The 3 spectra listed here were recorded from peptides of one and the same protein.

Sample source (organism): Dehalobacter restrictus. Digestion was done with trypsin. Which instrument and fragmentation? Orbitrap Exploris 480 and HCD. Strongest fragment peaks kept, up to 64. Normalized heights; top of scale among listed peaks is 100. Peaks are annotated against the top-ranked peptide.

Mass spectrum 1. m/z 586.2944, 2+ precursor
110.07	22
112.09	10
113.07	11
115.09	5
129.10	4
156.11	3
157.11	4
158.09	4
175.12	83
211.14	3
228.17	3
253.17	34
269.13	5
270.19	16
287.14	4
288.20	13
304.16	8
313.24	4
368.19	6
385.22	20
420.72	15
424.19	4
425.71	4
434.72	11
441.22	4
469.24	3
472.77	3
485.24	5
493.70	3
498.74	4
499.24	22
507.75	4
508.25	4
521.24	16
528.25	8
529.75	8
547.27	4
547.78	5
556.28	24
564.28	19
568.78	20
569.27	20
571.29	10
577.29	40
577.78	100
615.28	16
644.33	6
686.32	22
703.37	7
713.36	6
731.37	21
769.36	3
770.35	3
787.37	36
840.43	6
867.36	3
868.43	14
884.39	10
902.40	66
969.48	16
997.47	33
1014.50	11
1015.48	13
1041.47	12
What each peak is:
110.07	immonium H
112.09	immonium R-NH3
157.11	y1-H2O
158.09	y1-NH3
175.12	y1
253.17	b2-NH3
270.19	b2
287.14	y2-NH3
304.16	y2
368.19	b3-NH3
385.22	b3
424.19	y3-NH3
425.71	b8-H2O 2+
434.72	b8 2+
441.22	y3
469.24	b4-NH3
499.24	b9 2+
521.24	y9-NH3 2+
528.25	y4
529.75	y9 2+
577.29	p-H2O 2+
577.78	p-NH3 2+
615.28	y5
644.33	b6
686.32	y6
703.37	a7
713.36	b7-H2O
731.37	b7
769.36	y7-H2O
770.35	y7-NH3
787.37	y7
840.43	a8
868.43	b8
884.39	y8-H2O
902.40	y8
969.48	a9
997.47	b9
1041.47	y9-NH3
Match: LRDTASSHER (firm, 99%)

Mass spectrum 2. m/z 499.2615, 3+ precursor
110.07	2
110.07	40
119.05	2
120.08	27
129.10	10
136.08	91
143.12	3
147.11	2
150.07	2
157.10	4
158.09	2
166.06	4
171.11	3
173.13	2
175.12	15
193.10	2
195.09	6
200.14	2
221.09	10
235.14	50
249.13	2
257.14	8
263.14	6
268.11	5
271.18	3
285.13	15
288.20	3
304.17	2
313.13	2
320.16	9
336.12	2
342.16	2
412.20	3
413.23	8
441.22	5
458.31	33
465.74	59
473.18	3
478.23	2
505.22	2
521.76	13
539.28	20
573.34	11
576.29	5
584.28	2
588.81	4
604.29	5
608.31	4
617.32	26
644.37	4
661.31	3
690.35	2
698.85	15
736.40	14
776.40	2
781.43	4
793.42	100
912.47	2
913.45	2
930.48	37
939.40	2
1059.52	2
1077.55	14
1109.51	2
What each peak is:
110.07	immonium H
120.08	immonium F
129.10	int(GV-CO)
136.08	immonium Y
143.12	int(GL-CO)
157.10	int(GV)
158.09	y1-NH3
171.11	int(GL)
175.12	y1
193.10	int(YG-CO)
195.09	int(HG)
221.09	int(YG)
235.14	a2
257.14	int(FH-CO)
263.14	b2
271.18	y2-NH3
285.13	int(FH)
288.20	y2
304.17	int(GVF)
320.16	b3
336.12	int(GYD)
342.16	int(FHG)
441.22	int(GVFH)
458.31	y4
465.74	y8 2+
473.18	int(HGYD)
505.22	int(FHGY)
539.28	y9 2+
573.34	y5
588.81	y10 2+
608.31	y11-H2O 2+
617.32	y11 2+
690.35	y12-NH3 2+
698.85	y12 2+
736.40	y6
793.42	y7
912.47	y8-H2O
913.45	y8-NH3
930.48	y8
1077.55	y9
Match: VYGVFHGYDGLLR (firm, 99%)

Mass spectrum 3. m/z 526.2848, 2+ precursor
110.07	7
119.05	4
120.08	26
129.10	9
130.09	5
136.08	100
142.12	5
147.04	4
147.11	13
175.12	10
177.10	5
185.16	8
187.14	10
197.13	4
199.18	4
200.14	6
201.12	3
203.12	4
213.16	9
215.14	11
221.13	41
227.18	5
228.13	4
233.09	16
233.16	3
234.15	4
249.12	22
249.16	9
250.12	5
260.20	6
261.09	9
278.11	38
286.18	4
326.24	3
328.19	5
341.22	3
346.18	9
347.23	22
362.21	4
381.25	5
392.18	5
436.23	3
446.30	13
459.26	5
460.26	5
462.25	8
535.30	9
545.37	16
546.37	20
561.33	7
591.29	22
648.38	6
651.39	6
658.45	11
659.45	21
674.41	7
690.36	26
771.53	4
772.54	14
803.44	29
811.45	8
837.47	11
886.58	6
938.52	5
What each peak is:
120.08	immonium F
175.12	y1
221.13	a2
249.12	b2
328.19	int(VEV)
362.21	b3
462.25	y4
591.29	y5
690.36	y6
803.44	y7
Match: TFLVEVMGR (firm, 99%)
Likely co-fragmented peptide: LTYLDVLSK, charge 2, m/z 526.31; its peaks: y1 147.11, b2 215.14, y2 234.15, y3 347.23, y4 446.30, y5 561.33, y6 674.41, y7 837.47, y8 938.52

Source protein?
ATP-dependent 6-phosphofructokinase (pfkA, A0A857DJS5).

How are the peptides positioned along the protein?
VYGVFHGYDGLLR (37-49), LRDTASSHER (156-165), TFLVEVMGR (166-174).

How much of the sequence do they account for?
In residues: 32 of 322, or 10%.